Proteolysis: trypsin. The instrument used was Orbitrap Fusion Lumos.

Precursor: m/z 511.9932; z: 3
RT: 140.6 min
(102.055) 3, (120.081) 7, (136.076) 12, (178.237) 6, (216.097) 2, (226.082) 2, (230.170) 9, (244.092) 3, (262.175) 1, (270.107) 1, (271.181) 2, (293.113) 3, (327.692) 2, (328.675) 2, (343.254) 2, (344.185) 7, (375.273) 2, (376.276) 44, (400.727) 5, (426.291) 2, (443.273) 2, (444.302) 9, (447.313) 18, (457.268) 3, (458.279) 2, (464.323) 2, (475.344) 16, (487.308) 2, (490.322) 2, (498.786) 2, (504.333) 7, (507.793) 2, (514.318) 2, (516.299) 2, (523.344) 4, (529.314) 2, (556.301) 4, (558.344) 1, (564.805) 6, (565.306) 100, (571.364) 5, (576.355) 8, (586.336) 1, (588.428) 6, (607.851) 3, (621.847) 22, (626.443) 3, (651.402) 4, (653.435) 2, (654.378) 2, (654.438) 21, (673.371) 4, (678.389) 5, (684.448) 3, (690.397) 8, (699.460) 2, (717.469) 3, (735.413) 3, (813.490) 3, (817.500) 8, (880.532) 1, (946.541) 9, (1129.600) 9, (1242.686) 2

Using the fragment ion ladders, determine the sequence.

Precursor m/z = 511.9932, charge = 3+, neutral mass = 1532.958 Da.

With water plus a proton (19.018) as the starting point, the y ladder from the C-terminus reads:
y1 376.276: +357.258 = K(+229.16)
y2 475.344: +99.068 = V
y3 588.428: +113.084 = L/I
y4 717.469: +129.041 = E
y5 880.532: +163.063 = Y
Last y ion to MH+: 653.43 = a gap, not read here

Series: b; read from: N-terminus; start: a proton (1.007):
b1 343.254: +342.247 = L/I with the terminal +229.16
b2 444.302: +101.048 = T
b4 654.438: +210.136 = maybe L/I + P; order not shown
b5 817.500: +163.062 = Y
b6 946.541: +129.041 = E
From the last b ion up to MH+ less water: 569.41 = a gap, not read here

The steps fix (+229.16)-LT{210.136}YELVK(+229.16), where a mass stands for residues that they leave open. L stands for leucine or isoleucine, which have the same mass.

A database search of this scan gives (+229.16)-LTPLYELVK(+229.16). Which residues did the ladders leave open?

PL accounts for the 210.136 gap (calc. 210.137).
The peptide's calculated mass is 1532.958 Da.

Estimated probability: 99%
Explained peaks:
y1+: 376.276
b4+: 654.438
y2+: 475.344
immonium Y: 136.076
b6+: 946.541
tag ion: 230.170
b2+: 444.302
b5+: 817.500
y3+: 588.428
b3-H2O+: 523.344
immonium E: 102.055
y4+: 717.469
a4+: 626.443
b1+: 343.254
b2-H2O+: 426.291
y4-H2O+: 699.460
y5+: 880.532